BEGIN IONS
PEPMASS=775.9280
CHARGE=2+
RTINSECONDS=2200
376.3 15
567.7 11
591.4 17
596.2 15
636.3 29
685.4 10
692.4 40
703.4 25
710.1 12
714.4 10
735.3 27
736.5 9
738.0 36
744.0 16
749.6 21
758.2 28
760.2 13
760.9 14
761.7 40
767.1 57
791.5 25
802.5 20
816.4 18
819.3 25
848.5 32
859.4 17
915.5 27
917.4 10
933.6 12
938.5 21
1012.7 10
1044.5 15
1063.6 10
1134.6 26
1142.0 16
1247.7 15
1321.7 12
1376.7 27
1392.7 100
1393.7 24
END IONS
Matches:
- (tmt)-GGYEVLSQALER	99%
Molecular formula: C65[13C]4H112N17[15N]O22 | Monoisotopic mass: 1549.8303 Da | Precursor error: +7.2 ppm | Measured neutral mass: 1549.841 Da | Order not shown by the fragments: G1-Y3, S7-Q8
Labelled peaks:
636.3 b(4)+
685.4 y(6)-H2O+
703.4 y(6)+
735.3 b(5)+
736.5 b(5)+ isotope
767.1 parent-H2O++
816.4 y(7)+
848.5 b(6)+
915.5 y(8)+
917.4 b(7)-H2O+
1044.5 y(9)+
1063.6 b(8)+
1134.6 b(9)+
1247.7 b(10)+
1376.7 b(11)+

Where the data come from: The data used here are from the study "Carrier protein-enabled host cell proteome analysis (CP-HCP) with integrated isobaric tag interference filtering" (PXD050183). The sample analysed here came from Escherichia coli. Experimental condition: strain: DH5-alpha; material: cell lysate digest; medium: LB broth. Digestion: trypsin. Spectra from Orbitrap Fusion, fragmentation method CID. The fragment scans are low resolution (about ±0.5 m/z).